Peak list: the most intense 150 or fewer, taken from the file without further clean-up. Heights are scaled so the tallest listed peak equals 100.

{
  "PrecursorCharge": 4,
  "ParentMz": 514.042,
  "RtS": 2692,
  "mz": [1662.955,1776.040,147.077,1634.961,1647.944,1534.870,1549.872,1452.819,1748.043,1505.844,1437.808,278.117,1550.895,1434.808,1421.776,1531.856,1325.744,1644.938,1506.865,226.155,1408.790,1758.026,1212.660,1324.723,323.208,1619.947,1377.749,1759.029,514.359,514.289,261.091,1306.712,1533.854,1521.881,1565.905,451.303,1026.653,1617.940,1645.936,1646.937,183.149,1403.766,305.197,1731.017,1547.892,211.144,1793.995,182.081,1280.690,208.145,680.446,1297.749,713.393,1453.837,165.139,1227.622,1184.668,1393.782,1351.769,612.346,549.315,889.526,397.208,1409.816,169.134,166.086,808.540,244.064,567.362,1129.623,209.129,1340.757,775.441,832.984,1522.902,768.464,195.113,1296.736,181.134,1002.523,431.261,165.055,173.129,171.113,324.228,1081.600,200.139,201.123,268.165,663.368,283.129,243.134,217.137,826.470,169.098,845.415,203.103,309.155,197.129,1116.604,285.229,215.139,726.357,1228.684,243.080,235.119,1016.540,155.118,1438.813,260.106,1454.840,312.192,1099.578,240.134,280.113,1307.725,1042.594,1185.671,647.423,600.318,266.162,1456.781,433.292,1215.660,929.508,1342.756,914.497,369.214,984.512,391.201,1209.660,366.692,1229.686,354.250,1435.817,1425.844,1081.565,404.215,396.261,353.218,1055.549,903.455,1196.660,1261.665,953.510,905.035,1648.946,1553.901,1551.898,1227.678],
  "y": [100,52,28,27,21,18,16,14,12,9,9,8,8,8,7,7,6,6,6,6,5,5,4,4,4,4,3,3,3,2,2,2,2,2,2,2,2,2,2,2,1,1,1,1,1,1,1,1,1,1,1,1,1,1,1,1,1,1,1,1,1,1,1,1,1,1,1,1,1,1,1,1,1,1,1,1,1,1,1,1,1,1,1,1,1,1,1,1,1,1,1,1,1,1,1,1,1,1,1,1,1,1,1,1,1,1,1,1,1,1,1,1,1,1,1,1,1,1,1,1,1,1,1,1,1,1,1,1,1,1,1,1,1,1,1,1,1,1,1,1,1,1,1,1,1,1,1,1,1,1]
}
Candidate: KPPKPVSKMRMATPLLMQ (90%)
Chemical formula: C91H161N25O22S3
Calculated monoisotopic mass: 2052.1410 Da
Intensity explained: 66%
Protein's organism: Homo sapiens
Precursor neutral mass: 2052.139 Da
Ion assignments:
y1: 147.077
int. PV-28: 169.134
int. PL-28: 183.149
int. PP: 195.113
int. PV: 197.129
b2-18: 208.145
b2-17: 209.129
int. PL: 211.144
b2: 226.155
y2-18: 260.106
y2-17: 261.091
y2: 278.117
b3-18: 305.197
int. TPL: 312.192
b3: 323.208
int. PLL: 324.228
y3: 391.201
b4-18: 433.292
b4: 451.303
b6: 647.423
b14(2+): 775.441
y16(2+): 914.497
b12: 1351.769
b13-18: 1434.808
b13-18+i: 1435.817
b13: 1452.819
a14: 1521.881
b14-18: 1531.856
b14: 1549.872
a15: 1634.961
b15-18: 1644.938
b15-18+i: 1645.936
b15-18+2i: 1646.937
b15: 1662.955
a16: 1748.043
b16-18: 1758.026
b16-18+i: 1759.029
b16: 1776.040

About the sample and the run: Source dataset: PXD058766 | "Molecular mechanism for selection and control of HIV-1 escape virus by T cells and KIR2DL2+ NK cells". Species in the dataset: Homo sapiens and Human immunodeficiency virus 1. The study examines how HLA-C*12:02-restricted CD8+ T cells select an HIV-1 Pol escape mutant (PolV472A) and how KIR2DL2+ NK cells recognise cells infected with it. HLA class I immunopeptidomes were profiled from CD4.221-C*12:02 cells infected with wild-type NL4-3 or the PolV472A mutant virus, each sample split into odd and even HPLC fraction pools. Conditions of this sample: strain: CD4.221-C*12:02; material: B lymphoblastoid cells; treatment: HIV-1 NL4-3 PolV472A infection; genotype: virus Pol V472A mutant; time: 3 days post infection; extract: HLA class I peptides (W6/32 immunoprecipitation); fraction: even fraction pool. Peptides analyzed as is, no protease digest. Recorded on Q Exactive HF.